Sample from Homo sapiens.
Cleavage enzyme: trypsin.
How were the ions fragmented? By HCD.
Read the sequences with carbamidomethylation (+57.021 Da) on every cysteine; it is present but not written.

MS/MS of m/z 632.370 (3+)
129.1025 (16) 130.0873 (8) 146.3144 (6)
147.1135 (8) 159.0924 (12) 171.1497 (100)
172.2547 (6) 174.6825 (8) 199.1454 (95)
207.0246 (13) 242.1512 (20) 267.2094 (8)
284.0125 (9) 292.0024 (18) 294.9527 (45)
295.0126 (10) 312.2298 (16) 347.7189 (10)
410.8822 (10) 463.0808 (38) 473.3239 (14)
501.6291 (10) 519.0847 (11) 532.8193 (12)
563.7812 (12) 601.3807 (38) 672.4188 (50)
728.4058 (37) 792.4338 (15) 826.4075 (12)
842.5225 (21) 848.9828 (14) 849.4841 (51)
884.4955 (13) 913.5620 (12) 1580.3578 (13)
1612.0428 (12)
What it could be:
  VVIQGKNQDAGLAQGLRK (99%)
Calculated mass: 1894.0748 Da; Backbone bonds with an ion: 9 of 17; Protein match: FK506-binding protein-like (FKBPL, Q9UIM3); Protein's organism: Homo sapiens
Fragment assignments:
y1-H2O+ 129.10
y1-NH3+ 130.09
y1+ 147.11
a2+ 171.15
b2+ 199.15
internal IQ 242.15
b3+ 312.23
y4+ 473.32
y5+ 601.38
y6+ 672.42
y14++ 728.41
y15++ 792.43
y8+ 842.52
y16++ 848.98
y9+ 913.56